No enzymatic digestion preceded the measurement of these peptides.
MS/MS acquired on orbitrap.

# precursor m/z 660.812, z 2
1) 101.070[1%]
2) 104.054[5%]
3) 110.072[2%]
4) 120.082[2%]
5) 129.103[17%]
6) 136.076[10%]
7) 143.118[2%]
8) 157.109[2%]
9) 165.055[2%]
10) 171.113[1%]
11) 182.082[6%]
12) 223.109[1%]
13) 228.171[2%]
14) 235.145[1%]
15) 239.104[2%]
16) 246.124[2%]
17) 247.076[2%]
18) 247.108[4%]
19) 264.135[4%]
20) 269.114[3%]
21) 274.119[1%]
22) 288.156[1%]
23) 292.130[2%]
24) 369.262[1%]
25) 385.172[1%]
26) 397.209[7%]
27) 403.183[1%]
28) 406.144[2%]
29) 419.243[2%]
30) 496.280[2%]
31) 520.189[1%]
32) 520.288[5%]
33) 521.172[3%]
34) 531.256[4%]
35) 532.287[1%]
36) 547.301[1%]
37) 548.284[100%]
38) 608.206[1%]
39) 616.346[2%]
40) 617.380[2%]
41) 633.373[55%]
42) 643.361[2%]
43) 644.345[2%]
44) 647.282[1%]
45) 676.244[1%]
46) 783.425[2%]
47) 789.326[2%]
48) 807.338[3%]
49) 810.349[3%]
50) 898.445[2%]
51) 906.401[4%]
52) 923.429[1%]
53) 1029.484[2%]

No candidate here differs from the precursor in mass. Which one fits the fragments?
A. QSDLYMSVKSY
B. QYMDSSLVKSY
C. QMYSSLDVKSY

B. Number of matched b and y ions: 4 for A, 8 for B and 6 for C.

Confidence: confident
Peaks accounted for: a1 101.070; imm M 104.054; imm Y 136.076; y1 182.082; a2 264.135; y2 269.114; b2-H2O 274.119; int SSL 288.156; b2 292.130; y3 397.209; int DSSL 403.183; b3-NH3 406.144; y4 496.280; b4-H2O 520.189; b4-NH3 521.172; b5-NH3 608.206; y7 783.425; b7-H2O 807.338; y8 898.445; b8-H2O 906.401; y9 1029.484